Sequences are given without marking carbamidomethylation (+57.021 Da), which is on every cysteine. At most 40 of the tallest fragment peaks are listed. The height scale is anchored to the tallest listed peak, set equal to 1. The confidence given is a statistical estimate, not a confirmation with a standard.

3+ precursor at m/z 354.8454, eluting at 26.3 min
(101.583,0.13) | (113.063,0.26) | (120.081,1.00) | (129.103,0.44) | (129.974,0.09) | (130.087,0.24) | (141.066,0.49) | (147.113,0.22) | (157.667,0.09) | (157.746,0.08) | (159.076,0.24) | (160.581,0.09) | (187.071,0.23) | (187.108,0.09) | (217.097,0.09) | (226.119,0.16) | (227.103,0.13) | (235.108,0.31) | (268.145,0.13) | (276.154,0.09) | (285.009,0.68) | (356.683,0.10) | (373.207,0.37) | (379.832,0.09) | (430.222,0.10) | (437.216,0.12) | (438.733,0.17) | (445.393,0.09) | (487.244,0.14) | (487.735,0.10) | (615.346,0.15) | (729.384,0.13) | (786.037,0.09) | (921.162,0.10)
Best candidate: ADFNKNPEK
Confidence in the match: 0.99
Modifications: none
Monoisotopic mass: 1061.5142 Da
Mass error: +0.2 ppm
Explained intensity: 56%
Observed mass: 1061.514 Da
Ions assigned: 147.113 y1 +K | 276.154 y2 +E | 373.207 y3 +P | 187.108 y3^2+ | 487.244 y4 +N | 615.346 y5 +K | 729.384 y6 +N | 438.733 y7^2+ +F | 187.071 b2 +AD | 129.103 y1-H2O | 130.087 y1-NH3 | 356.683 y6-NH3^2+ | 430.222 y7-NH3^2+ | 487.735 y8-NH3^2+ | 159.076 a2 | 227.103 internal-PE | 120.081 F immonium

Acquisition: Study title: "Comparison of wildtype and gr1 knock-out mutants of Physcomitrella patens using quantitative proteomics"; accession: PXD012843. Sample: Physcomitrium patens. Digestion protease: trypsin. The instrument in this experiment was Q Exactive; ions were fragmented by HCD.